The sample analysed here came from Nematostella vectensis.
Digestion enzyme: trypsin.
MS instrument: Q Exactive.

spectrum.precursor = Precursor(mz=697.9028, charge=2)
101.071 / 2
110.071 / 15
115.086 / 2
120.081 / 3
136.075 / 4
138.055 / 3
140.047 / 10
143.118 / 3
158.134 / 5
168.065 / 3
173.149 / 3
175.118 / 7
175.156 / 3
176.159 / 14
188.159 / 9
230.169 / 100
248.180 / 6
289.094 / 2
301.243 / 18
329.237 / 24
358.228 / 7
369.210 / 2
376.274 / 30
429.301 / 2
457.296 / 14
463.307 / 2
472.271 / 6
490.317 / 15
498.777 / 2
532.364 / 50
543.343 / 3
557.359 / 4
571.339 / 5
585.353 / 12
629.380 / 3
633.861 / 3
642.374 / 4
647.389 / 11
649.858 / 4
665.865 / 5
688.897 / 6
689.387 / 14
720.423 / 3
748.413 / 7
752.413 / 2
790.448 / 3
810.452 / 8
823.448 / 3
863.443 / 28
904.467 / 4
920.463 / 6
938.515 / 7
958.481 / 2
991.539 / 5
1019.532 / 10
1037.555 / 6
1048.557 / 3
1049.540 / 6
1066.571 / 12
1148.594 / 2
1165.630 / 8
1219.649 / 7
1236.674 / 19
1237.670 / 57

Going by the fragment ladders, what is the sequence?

The precursor appears at m/z 697.9028 with charge 2+; its neutral mass is 1393.791 Da.

y ions, from the C-terminus, starting at water plus a proton (19.018):
y1 376.274: +357.256 = K(+229.16)
y 532.364: +156.090 = a gap that fits R, or G + V (order open)
y 647.389: +115.025 = D
y 810.452: +163.063 = Y
y 938.515: +128.063 = Q
y 1066.571: +128.056 = Q
The last y ion falls 328.23 short of MH+, which corresponds to V with the terminal +229.16

b series, read from the N-terminus, beginning at a proton (1.007):
b1 329.237: +328.230 = V with the terminal +229.16
b2 457.296: +128.059 = Q
b3 585.353: +128.057 = Q
b4 748.413: +163.060 = Y
b5 863.443: +115.030 = D
b6 920.463: +57.020 = G
b7 1019.532: +99.069 = V
Difference between MH+ less water and the last b ion: 357.26 = K(+229.16)

This spectrum was matched to [+229.1629]-VQQYDGVK[+229.1629], which has a computed mass of 1393.797 Da.

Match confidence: 99%
Identified fragments:
230.169 → whole tag
532.364 → y3
376.274 → y1
863.443 → b5
329.237 → b1
301.243 → a1
457.296 → b2
689.387 → prec-NH3 2+
1066.571 → y7
585.353 → b3
647.389 → y4
1019.532 → b7
810.452 → y5
938.515 → y6
748.413 → b4
920.463 → b6
688.897 → prec-H2O 2+
1049.540 → y7-NH3
991.539 → a7
557.359 → a3
136.075 → imm. Y
720.423 → a4
1048.557 → y7-H2O
629.380 → y4-H2O
429.301 → a2
101.071 → imm. Q